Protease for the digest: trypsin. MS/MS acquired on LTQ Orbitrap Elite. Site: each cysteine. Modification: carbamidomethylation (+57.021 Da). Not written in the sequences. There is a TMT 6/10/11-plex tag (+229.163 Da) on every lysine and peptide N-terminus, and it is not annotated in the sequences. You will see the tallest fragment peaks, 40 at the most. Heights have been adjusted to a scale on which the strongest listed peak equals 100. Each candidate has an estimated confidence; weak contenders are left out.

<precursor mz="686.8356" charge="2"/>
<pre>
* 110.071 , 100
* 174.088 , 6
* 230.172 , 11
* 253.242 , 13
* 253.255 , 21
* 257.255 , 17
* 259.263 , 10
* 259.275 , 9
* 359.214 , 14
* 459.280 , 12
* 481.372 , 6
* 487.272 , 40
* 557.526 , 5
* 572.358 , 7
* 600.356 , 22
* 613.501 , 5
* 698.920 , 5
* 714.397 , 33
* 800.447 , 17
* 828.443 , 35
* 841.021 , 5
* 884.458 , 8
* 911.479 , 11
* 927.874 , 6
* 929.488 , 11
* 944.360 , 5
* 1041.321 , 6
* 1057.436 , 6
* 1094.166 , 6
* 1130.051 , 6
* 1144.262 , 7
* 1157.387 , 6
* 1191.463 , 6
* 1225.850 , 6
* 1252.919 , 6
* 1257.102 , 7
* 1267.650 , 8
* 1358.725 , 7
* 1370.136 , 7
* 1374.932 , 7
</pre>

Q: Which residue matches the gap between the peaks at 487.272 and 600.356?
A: The spacing of 113.084 matches leucine or isoleucine (L/I), whose residue mass is 113.084.

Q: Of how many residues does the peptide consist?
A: 10 residues long.

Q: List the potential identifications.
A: EQLNNTHNSS (prob. 0.99)

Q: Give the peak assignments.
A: immonium H at 110.071 | tag ion at 230.172 | b1+ at 359.214 | a2+ at 459.280 | b2+ at 487.272 | a3+ at 572.358 | b3+ at 600.356 | b4+ at 714.397 | a5+ at 800.447 | b5+ at 828.443 | b6-H2O+ at 911.479 | b6+ at 929.488

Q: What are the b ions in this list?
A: b1, b2, b3, b4, b5 and b6.

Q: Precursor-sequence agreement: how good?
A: m/z calculated: 686.8364. Resulting error: -1.1 ppm.

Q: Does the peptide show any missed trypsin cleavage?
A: Count: 0.

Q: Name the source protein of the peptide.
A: Serine/threonine-protein phosphatase (MGAL_10B038442, A0A8B6EP96), residues 491 to 500.